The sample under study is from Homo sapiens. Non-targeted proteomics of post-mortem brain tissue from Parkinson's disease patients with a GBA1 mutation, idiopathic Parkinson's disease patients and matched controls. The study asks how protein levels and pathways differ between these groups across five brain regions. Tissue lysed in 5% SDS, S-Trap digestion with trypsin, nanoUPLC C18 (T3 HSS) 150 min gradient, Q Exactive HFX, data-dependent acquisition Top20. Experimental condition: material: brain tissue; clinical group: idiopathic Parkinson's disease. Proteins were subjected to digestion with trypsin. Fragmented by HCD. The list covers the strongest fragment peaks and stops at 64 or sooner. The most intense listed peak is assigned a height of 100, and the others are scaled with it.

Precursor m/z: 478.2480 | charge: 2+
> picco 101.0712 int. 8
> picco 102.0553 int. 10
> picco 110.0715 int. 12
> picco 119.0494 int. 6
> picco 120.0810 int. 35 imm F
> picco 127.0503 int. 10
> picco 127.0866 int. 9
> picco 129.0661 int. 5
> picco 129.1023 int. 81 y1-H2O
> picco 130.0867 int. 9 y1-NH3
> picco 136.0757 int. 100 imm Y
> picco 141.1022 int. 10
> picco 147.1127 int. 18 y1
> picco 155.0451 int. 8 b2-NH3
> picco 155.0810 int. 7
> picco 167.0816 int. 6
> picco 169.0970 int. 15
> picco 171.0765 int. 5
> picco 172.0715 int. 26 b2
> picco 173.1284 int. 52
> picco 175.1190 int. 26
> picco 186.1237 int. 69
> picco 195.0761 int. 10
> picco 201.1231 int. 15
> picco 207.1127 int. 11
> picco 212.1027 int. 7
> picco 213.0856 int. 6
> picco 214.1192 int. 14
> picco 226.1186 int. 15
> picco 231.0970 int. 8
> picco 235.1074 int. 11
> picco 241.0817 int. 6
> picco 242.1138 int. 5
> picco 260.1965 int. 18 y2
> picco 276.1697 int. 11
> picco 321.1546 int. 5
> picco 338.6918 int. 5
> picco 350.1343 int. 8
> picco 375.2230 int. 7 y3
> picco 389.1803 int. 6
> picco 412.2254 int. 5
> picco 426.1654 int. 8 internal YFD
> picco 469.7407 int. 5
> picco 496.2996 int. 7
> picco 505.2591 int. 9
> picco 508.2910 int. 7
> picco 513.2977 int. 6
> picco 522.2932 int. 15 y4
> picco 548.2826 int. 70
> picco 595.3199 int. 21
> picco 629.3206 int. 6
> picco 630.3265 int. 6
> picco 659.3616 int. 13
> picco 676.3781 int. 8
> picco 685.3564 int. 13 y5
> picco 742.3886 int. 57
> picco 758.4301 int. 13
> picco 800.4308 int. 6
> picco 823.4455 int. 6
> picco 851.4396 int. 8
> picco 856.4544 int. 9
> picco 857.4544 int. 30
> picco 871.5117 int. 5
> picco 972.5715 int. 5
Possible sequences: {"GNVYFDLK": 0.99}
PTMs: none | Calculated mass: 954.4811 Da | Precursor mass error: +0.4 ppm | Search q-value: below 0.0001 | Protein match: Probable cysteine--tRNA ligase, mitochondrial (CARS2, Q9HA77) | Location: 191-198 | Organism: Homo sapiens | Observed mass: 954.481 Da